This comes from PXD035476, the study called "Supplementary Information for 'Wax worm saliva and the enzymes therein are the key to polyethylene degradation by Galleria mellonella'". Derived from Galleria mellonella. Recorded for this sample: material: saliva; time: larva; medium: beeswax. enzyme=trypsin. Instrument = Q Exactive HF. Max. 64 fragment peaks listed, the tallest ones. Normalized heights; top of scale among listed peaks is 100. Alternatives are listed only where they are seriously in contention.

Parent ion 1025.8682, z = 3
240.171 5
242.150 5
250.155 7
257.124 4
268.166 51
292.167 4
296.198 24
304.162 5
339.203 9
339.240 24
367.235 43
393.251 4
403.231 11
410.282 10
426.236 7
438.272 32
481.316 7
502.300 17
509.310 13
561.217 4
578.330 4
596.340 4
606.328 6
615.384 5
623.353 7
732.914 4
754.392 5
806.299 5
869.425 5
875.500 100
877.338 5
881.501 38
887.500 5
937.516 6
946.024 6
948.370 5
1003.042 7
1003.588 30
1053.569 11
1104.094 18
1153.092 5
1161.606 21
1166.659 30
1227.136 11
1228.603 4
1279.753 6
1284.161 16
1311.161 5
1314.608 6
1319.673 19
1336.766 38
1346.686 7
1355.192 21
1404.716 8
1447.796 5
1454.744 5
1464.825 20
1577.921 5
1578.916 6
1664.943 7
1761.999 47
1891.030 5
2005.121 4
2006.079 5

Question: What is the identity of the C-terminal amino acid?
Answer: It is arginine (R).

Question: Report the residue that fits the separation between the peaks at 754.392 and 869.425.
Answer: Subtraction gives 115.033, which matches the residue mass of aspartate (D) (115.027).

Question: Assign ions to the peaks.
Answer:
- y2, 304.162
- y3, 403.231
- y4, 502.300
- y5, 615.384
- y7, 875.500
- y8, 1003.588
- y9, 1166.659
- y10, 1279.753
- y11, 1336.766
- y12, 1464.825
- y12^2, 732.914
- y13, 1577.921
- y14, 1664.943
- y15, 1761.999
- y15^2, 881.501
- y16, 1891.030
- y16^2, 946.024
- y17^2, 1003.042
- y18^2, 1053.569
- y19^2, 1104.094
- y20^2, 1161.606
- y21^2, 1227.136
- y23^2, 1319.673
- y24^2, 1355.192
- y25^2, 1404.716
- b3, 268.166
- b4, 367.235
- b5, 438.272
- b6, 509.310
- b7, 623.353
- b8, 754.392
- b9, 869.425
- b13, 1314.608
- y12-NH3, 1447.796
- y16-NH3^2, 937.516
- y20-NH3^2, 1153.092
- y23-NH3^2, 1311.161
- b3-H2O, 250.155
- b7-NH3, 606.328
- a3, 240.171
- a4, 339.240
- a6, 481.316
- internal LQ, 242.150
- internal AAN, 257.124
- internal YK, 292.167
- internal PVV, 296.198
- internal PSLQ, 426.236
- internal PSLQGL, 596.340
- y13 iso1, 1578.916

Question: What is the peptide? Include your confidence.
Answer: APVVAANMDTTNEPSLQGLYKPYIVVER
Match confidence: secure

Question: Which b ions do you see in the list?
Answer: b3, b4, b5, b6, b7, b8, b9 and b13.

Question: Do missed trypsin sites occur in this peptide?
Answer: The peptide contains none.